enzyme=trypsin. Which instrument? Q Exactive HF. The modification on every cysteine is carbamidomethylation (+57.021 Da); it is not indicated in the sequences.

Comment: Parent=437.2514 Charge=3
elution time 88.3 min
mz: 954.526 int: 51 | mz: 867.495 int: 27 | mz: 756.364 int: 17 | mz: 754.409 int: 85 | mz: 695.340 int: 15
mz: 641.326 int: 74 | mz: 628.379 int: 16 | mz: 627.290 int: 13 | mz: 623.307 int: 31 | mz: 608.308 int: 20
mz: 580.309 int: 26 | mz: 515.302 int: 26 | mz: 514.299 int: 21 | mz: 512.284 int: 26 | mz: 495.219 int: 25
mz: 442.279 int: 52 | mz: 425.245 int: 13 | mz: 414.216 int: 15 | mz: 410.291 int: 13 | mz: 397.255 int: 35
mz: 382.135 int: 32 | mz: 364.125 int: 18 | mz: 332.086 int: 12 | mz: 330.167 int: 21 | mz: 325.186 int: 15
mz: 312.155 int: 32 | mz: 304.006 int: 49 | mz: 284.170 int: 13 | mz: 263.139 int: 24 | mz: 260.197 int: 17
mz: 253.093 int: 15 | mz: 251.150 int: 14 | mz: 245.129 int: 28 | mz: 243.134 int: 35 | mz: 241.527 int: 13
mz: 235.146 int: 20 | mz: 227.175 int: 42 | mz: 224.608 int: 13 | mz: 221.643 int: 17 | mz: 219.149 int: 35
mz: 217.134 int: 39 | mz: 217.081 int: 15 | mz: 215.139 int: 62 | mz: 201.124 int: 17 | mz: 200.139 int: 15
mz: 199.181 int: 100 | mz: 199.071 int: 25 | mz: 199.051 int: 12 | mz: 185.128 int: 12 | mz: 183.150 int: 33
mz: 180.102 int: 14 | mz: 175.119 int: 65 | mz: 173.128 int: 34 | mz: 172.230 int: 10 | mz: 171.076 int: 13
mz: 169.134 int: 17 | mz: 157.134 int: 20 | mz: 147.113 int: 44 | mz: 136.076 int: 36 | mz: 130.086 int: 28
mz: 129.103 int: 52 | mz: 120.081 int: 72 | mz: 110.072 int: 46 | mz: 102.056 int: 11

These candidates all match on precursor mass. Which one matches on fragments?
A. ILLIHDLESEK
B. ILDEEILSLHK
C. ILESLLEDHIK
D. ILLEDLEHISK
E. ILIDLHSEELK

C = ILESLLEDHIK. b and y ions matched: 2 for A, 4 for B, 9 for C, 2 for D and 3 for E.

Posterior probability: 99%
Interpreted peaks: [(102.056, "imm E"), (110.072, "imm H"), (129.103, "y1-H2O+"), (130.086, "y1-NH3+"), (147.113, "y1+"), (199.181, "a2+"), (227.175, "b2+"), (260.197, "y2+"), (312.155, "int LES-H2O"), (330.167, "int LES"), (364.125, "int EDH-H2O"), (382.135, "int EDH"), (397.255, "y3+"), (495.219, "int LEDH"), (512.284, "y4+"), (641.326, "y5+"), (754.409, "y6+"), (867.495, "y7+"), (954.526, "y8+")]